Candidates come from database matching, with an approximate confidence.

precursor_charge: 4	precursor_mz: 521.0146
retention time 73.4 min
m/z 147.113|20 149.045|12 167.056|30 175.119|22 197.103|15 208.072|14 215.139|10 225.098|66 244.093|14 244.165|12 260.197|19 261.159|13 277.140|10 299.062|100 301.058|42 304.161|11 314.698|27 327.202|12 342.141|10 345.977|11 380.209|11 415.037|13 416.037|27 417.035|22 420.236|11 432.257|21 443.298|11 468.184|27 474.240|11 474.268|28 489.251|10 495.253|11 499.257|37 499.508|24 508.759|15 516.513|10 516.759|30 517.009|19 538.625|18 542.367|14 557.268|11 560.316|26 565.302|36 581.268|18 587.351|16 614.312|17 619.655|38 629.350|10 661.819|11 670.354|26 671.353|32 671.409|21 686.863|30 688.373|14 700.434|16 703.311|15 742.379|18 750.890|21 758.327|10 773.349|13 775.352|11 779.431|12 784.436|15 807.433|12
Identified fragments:
- 175.119: y1 +R
- 304.161: y2 +E
- 432.257: y3 +K
- 560.316: y4 +Q
- 688.373: y5 +Q
- 380.209: y6^2 +A
- 508.759: y8^2 +EQ
- 565.302: y9^2 +L
- 629.350: y10^2 +K
- 686.863: y11^2 +D
- 750.890: y12^2 +Q
- 807.433: y13^2 +I
- 538.625: y13^3
- 619.655: y15^3 +NE
- 499.257: y16^4 +H
- 225.098: b2 +SH
- 468.184: b4 +NE
- 581.268: b5 +I
- 661.819: b11^2
- 671.353: y5-NH3
- 742.379: y6-NH3
- 197.103: a2
- 516.513: parent-H2O^4
- 516.759: parent-NH3^4
- 244.093: int. NE
- 499.508: y16^4 iso1
- 517.009: parent-NH3^4 iso1
Putative peptide: SHNEIQDKLEQAQQKER [99%]
Mods: none; Chemical formula: C85H141N29O32; Error: -0.2 ppm; Share of listed intensity explained: 47%; Backbone bonds with an ion: 14 of 16; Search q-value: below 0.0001; Protein: Restin homolog (CLIP-190, Q9VJE5); Taxon: Drosophila melanogaster; Measured neutral mass: 2080.029 Da

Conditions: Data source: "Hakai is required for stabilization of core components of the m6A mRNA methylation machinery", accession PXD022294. Species: Drosophila melanogaster. Conditions of this sample: strain: S2R+; material: cells; genotype: control knockdown (lacZ dsRNA). Protein cleavage by trypsin. The instrument in this experiment was Q Exactive Plus; ions were fragmented by HCD.